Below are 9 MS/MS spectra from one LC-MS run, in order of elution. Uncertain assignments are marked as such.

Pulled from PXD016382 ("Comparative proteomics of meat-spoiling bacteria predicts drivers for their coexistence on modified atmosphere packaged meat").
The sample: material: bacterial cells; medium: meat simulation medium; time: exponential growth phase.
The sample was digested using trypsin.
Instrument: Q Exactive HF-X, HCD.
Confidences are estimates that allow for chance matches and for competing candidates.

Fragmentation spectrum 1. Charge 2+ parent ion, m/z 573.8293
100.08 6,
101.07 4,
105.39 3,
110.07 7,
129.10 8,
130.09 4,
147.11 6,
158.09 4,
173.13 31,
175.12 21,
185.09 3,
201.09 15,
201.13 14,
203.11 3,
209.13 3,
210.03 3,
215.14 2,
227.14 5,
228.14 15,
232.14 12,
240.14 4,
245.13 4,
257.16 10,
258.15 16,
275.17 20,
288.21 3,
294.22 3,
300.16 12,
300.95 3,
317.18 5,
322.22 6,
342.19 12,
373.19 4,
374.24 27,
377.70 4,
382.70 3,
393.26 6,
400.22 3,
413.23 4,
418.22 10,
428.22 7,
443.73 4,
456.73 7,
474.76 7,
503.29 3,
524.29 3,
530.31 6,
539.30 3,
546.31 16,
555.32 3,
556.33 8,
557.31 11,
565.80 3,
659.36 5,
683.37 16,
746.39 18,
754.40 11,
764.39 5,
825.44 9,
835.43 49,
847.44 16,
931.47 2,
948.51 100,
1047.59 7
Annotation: none
Ranked matches: unassigned

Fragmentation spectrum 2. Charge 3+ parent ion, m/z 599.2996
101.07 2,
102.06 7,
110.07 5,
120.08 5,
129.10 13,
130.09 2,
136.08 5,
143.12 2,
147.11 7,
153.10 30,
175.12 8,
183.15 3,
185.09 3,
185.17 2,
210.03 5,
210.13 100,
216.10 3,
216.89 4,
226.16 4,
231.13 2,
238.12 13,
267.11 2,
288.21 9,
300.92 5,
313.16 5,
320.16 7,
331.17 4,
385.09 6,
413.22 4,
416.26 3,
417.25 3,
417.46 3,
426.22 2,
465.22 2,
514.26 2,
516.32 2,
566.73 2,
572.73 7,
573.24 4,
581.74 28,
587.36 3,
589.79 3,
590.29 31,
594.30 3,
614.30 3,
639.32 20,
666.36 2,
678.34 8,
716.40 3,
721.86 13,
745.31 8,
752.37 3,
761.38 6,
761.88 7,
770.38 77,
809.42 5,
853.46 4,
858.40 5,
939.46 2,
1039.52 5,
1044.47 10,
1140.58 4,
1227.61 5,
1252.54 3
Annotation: 147.11: y1 | 413.22: y3 | 639.32: y5 | 320.16: y5^2+ | 809.42: y7 | 745.31: b6 | 858.40: b7 | 1044.47: b9 | 129.10: y1-18 | 130.09: y1-17 | 102.06: imm E | 110.07: imm H
Ranked matches:
1. DNERTELEGLPEHEK [moderate, 80%]

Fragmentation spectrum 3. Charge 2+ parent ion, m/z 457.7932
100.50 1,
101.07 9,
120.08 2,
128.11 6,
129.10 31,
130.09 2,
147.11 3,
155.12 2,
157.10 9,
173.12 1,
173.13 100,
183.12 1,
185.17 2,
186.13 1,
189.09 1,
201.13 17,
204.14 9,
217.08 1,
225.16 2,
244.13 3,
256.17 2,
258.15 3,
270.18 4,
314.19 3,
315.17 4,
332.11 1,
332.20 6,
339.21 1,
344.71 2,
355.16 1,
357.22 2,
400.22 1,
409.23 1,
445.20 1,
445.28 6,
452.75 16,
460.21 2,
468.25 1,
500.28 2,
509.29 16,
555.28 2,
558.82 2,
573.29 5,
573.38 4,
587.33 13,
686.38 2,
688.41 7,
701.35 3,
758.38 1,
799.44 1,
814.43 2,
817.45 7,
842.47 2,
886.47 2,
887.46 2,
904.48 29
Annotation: none
Ranked matches: no confident match

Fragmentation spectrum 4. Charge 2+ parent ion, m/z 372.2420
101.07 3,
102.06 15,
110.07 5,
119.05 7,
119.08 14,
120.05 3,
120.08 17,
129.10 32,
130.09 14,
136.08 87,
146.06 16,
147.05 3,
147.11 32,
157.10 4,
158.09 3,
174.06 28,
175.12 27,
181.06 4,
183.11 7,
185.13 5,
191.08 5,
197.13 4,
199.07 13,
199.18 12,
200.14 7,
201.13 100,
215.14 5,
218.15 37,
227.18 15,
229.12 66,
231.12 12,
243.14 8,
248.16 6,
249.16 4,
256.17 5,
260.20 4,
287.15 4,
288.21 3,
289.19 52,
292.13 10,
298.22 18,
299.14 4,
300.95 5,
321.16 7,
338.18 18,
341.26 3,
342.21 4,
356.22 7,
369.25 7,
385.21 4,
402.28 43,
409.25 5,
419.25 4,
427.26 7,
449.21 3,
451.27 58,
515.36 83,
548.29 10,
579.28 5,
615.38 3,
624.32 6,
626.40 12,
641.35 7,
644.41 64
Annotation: 147.11: y1 | 218.15: y2 | 289.19: y3 | 402.28: y4 | 515.36: y5 | 644.41: y6 | 229.12: b2 | 342.21: b3 | 129.10: y1-18 | 130.09: y1-17 | 200.14: y2-18 | 626.40: y6-18 | 201.13: a2 | 185.13: internal-LA | 199.18: internal-IL-28 | 215.14: internal-EI-28 | 227.18: internal-IL | 243.14: internal-EI | 256.17: internal-LAA | 298.22: internal-ILA | 356.22: internal-EIL | 369.25: internal-ILAA | 427.26: internal-EILA | 102.06: imm E
Ranked matches:
1. VEILAAK [high, 95%]
Modifications: none; Bond coverage: 6 of 6

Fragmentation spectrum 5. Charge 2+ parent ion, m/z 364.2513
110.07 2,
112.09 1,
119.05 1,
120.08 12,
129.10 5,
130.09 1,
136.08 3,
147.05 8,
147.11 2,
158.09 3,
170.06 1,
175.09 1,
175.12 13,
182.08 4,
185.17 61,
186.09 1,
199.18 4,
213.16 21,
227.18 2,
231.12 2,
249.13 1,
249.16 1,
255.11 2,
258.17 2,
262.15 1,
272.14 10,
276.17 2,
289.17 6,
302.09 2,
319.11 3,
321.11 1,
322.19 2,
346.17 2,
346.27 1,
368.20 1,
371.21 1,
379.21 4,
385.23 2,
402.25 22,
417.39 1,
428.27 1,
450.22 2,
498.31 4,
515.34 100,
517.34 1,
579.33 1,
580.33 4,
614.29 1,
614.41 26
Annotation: none
Ranked matches: none found

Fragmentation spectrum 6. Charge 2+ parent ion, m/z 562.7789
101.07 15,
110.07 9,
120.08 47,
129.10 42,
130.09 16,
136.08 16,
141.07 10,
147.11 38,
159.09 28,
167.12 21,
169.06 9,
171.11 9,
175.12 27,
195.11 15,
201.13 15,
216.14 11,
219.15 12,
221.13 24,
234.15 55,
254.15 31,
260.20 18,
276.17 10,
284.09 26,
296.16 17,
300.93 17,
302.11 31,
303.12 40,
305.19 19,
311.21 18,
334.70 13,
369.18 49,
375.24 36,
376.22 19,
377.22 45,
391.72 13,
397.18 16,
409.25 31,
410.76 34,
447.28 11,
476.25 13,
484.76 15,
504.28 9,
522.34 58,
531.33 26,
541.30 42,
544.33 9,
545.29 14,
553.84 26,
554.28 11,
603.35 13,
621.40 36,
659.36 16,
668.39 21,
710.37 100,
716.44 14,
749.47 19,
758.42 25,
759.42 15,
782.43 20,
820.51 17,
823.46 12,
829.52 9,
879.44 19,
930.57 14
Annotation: 175.12: y1 | 276.17: y2 | 377.22: y3 | 710.37: y5 | 823.46: y6 | 545.29: y4-18 | 169.06: b2-18 | 284.09: b3-18 | 397.18: b4-18 | 120.08: imm F | 159.09: imm W
Ranked matches:
1. EGDIFWTTR [high, 90%]
Modifications: none; Bond coverage: 5 of 8

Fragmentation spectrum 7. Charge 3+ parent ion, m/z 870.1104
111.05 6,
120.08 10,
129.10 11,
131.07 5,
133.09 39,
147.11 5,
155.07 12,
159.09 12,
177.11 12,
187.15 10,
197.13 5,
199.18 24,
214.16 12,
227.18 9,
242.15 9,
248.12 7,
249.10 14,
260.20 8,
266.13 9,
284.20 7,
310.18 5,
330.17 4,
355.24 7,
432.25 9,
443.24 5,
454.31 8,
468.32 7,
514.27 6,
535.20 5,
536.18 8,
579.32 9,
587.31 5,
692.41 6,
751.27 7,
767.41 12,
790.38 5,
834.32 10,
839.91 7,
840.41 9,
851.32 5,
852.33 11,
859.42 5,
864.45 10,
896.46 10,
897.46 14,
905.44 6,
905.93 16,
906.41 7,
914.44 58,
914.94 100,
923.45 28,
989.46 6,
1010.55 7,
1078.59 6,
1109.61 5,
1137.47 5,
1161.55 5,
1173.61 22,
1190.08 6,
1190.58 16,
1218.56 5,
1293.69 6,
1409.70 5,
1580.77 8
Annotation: none
Ranked matches: no reliable match

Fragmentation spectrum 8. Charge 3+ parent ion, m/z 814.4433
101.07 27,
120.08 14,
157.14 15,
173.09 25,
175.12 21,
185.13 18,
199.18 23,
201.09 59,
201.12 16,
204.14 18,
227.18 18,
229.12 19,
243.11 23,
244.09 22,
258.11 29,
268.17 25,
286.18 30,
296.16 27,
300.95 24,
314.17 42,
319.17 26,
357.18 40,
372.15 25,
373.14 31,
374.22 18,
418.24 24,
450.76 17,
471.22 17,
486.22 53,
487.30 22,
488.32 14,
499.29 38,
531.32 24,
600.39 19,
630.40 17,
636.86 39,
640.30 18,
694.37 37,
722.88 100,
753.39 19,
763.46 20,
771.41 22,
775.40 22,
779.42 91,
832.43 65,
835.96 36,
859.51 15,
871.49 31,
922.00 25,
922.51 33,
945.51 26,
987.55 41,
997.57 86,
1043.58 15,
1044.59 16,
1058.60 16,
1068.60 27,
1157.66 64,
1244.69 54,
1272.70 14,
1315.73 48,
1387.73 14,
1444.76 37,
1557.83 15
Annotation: none
Ranked matches: unassigned

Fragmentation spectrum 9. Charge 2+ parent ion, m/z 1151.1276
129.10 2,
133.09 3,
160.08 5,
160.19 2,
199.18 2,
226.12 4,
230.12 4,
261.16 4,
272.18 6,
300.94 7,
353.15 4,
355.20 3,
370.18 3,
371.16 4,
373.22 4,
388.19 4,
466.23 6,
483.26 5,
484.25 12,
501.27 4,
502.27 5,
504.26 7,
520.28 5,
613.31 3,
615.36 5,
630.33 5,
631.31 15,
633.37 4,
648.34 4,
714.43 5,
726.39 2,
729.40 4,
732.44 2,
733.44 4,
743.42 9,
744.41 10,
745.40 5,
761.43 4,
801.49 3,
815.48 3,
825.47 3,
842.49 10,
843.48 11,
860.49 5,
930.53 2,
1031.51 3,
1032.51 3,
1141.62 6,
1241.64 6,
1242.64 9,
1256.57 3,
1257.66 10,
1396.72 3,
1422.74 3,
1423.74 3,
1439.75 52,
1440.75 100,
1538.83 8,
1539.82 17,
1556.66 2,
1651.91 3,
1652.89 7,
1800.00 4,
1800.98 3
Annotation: none
Ranked matches: not identified